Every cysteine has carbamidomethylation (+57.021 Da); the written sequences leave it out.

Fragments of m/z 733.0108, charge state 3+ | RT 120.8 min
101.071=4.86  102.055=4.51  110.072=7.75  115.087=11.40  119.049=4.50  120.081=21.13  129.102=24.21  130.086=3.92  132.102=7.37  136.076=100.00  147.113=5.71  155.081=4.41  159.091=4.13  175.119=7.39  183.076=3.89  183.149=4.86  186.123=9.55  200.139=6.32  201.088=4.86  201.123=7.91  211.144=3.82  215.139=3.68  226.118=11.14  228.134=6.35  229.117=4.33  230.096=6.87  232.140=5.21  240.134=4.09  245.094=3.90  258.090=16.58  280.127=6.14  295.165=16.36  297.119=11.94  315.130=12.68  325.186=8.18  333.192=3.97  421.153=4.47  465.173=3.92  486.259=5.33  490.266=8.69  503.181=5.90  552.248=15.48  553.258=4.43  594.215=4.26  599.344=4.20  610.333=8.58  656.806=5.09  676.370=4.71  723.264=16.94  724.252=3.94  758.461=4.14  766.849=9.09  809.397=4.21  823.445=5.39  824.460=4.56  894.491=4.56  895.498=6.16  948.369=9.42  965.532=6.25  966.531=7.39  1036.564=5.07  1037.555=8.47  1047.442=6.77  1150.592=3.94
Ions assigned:
101.07 → immonium Q
102.06 → immonium E
132.10 → y1
136.08 → immonium Y
295.17 → y2
325.19 → internal PQV
421.15 → internal PCY
465.17 → b4
486.26 → internal IEKD
503.18 → internal PM(ox)EE
552.25 → y4
594.22 → b5
723.26 → b6
766.85 → b13++
948.37 → b8
1047.44 → b9
1150.59 → y9
Shortlist:
1. YGPM(ox)EEPQVIEKDLPCYL | 0.99
Matched intensity: 41%; Protein: Phospholipid hydroperoxide glutathione peroxidase GPX4 (Gpx4, O70325); Species: Mus musculus; Residues whose order the peaks leave open: Y1-M4, P7-Q8, I10-D13, P15-C16

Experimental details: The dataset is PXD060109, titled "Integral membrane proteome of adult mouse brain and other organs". The sample was obtained from Mus musculus. Conditions of this sample: genotype: wild type; material: lung; extract: integral membrane fraction (carbonate-extracted); time: adult. Proteins were cut into peptides with trypsin.